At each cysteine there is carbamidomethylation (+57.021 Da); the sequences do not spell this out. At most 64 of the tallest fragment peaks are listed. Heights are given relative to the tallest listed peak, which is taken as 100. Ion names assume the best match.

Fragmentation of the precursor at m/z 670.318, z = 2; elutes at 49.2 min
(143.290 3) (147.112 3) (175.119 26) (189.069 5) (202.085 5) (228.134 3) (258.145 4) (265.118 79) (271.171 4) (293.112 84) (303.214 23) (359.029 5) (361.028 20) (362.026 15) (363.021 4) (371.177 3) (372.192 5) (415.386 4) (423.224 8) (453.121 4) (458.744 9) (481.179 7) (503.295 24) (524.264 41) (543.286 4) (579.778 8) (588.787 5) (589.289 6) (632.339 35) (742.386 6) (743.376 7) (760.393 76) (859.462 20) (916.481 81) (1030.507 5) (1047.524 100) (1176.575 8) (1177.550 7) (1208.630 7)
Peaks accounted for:
1047.524	y9
293.112	b2
916.481	y8
265.118	a2
760.393	y6
524.264	y9++
632.339	y5
175.119	y1
503.295	y4
303.214	y2
859.462	y7
458.744	y8++
579.778	y10-H2O++
1176.575	y10
481.179	b4
743.376	y6-NH3
742.386	y6-H2O
589.289	y10++ isotope
189.069	internal MG
1030.507	y9-NH3
372.192	y6-NH3++
588.787	y10++
258.145	internal EK
228.134	internal VQ
Top hit: YEMGVQEAEKR
Estimated probability: 99%
Mods: none
Calculated monoisotopic mass: 1338.6238 Da
Bond coverage: 9 of 10
Source protein: peptidylprolyl isomerase (B9G79_00065, A0A1Z3N3N2)
Protein's organism: Bdellovibrio bacteriovorus
Measured neutral mass: 1338.621 Da

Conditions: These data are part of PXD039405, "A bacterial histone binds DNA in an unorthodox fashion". Recorded for this sample: organism: Bdellovibrio bacteriovorus; material: cells; extract: whole cell extract; method: Q Exactive, HCD, 120 min gradient. Proteins were digested with trypsin. The peptide ions were fragmented by HCD.